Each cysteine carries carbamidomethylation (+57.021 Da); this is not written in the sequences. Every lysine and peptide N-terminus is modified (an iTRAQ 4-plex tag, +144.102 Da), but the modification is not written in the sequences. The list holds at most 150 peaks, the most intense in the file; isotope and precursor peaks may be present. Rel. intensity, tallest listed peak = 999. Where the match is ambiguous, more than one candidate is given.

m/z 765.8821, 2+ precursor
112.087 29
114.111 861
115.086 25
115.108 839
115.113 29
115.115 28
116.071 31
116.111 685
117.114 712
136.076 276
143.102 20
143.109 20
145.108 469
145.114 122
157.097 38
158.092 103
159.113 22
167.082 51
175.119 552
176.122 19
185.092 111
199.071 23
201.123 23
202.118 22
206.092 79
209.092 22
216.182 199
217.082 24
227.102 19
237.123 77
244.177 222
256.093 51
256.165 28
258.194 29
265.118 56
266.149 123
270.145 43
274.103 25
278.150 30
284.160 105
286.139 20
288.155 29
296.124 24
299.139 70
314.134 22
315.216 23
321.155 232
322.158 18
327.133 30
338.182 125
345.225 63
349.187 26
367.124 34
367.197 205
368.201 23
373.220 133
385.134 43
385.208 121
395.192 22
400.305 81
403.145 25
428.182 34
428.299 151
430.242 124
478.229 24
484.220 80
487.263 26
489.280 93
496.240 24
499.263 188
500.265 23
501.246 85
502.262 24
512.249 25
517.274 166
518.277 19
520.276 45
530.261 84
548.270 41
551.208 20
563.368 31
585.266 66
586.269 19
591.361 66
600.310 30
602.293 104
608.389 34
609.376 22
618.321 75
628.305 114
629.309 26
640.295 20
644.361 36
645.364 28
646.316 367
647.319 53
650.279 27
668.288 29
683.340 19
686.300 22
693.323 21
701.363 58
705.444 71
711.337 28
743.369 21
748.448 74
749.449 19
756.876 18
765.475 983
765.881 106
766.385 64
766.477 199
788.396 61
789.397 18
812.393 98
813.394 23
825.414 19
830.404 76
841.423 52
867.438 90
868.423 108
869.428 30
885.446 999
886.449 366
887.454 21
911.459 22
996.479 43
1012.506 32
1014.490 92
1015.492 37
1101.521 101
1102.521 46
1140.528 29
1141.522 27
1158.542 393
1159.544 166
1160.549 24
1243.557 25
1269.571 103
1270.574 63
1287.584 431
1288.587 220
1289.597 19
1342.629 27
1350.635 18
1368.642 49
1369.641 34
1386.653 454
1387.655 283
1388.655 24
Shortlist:
* VEGSEPSVTYYR, 99%
Modifications: only the fixed ones; Molecular formula: C65[13C]3H103N16[15N]O23; Intensity explained: 75%; Backbone bonds with an ion: 11 of 11; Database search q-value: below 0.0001; From protein: Cytochrome b5 type B (Cyb5b, Q9CQX2); Protein positions: 13-24; Measured neutral mass: 1529.750 Da; Order taken from the database: none
Explained peaks:
175.119 → y1
338.182 → y2
501.246 → y3
602.293 → y4
701.363 → y5
788.396 → y6
885.446 → y7
1014.490 → y8
1101.521 → y9
1158.542 → y10
1287.584 → y11
244.177 → b1
373.220 → b2
430.242 → b3
517.274 → b4
646.316 → b5
743.369 → b6
830.404 → b7
158.092 → y1-NH3
321.155 → y2-NH3
484.220 → y3-NH3
585.266 → y4-NH3
867.438 → y7-H2O
868.423 → y7-NH3
996.479 → y8-H2O
1140.528 → y10-H2O
1269.571 → y11-H2O
499.263 → b4-H2O
628.305 → b5-H2O
812.393 → b7-H2O
911.459 → b8-H2O
1012.506 → b9-H2O
216.182 → a1
345.225 → a2
489.280 → a4
618.321 → a5
756.876 → precursor-H2O++
765.881 → precursor++
157.097 → internal PS-CO
167.082 → internal PS-H2O
185.092 → internal PS
199.071 → internal SE-H2O
201.123 → internal VT
209.092 → internal EP-H2O
217.082 → internal SE
227.102 → internal EP
237.123 → internal TY-CO
256.093 → internal EGS-H2O
265.118 → internal TY
266.149 → internal PSV-H2O
270.145 → internal SVT-H2O
274.103 → internal EGS
284.160 → internal PSV
288.155 → internal SVT
296.124 → internal SEP-H2O
299.139 → internal YY-CO
314.134 → internal SEP
327.133 → internal YY
385.208 → internal PSVT
403.145 → internal EGSE
428.182 → internal TYY
548.270 → internal PSVTY
711.337 → internal PSVTYY
112.087 → imm R-NH3
136.076 → imm Y
145.108 → cleaved tag
114.111 → reporter
115.108 → reporter
115.113 → reporter
115.115 → reporter
116.111 → reporter
117.114 → reporter
176.122 → y1 13C
322.158 → y2-NH3 13C
500.265 → b4-H2O 13C
518.277 → b4 13C
586.269 → y4-NH3 13C
629.309 → b5-H2O 13C
647.319 → b5 13C
766.385 → precursor++ 13C
789.397 → y6 13C
813.394 → b7-H2O 13C
869.428 → y7-NH3 13C
886.449 → y7 13C
887.454 → y7 13C2
1015.492 → y8 13C
1102.521 → y9 13C
1141.522 → y10-H2O 13C
1159.544 → y10 13C
1160.549 → y10 13C2
1270.574 → y11-H2O 13C
1288.587 → y11 13C
1289.597 → y11 13C2

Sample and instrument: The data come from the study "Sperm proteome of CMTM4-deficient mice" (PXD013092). Source species: Mus musculus. The sample: material: sperm; itraq mix: Cmtm4 knockout and wild type. Protease: trypsin. MS used: Q Exactive.